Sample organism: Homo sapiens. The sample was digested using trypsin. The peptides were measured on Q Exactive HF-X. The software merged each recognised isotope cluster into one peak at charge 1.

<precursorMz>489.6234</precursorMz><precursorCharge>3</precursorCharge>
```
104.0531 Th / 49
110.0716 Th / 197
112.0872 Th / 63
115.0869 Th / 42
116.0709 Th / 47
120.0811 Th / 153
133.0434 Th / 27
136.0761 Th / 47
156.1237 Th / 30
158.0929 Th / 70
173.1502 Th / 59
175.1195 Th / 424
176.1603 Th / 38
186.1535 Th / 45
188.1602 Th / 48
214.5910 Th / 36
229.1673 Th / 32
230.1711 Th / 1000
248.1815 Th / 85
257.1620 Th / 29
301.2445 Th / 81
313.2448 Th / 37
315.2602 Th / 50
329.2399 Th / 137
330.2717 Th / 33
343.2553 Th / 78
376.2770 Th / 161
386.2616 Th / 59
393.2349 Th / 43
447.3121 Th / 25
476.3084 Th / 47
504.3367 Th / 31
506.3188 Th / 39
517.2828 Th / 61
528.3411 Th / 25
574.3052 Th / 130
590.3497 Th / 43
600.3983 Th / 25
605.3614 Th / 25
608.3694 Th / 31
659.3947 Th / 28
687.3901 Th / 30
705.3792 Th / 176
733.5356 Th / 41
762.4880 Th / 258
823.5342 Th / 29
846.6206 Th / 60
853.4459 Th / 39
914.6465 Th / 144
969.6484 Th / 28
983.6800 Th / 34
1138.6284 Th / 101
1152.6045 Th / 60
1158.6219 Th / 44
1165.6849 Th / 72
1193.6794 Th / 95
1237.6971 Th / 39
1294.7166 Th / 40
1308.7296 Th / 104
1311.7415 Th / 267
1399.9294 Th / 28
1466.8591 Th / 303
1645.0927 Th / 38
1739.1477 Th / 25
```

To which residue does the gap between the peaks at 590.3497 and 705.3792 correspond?
Difference 115.0295, in line with aspartate (D) (residue mass 115.0269).

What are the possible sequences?
(+229.16)-VFNDMK(+229.16)VR
Confidence in the match: firm

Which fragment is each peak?
175.1195 y1, 762.4880 y4, 1138.6284 y7, 329.2399 b1, 476.3084 b2, 590.3497 b3, 705.3792 b4, 1193.6794 b6, 158.0929 y1-NH3, 257.1620 y2-NH3, 301.2445 a1, 1165.6849 a6, 1466.8591 precursor, 104.0531 immonium M, 112.0872 immonium R-NH3, 120.0811 immonium F, 230.1711 whole tag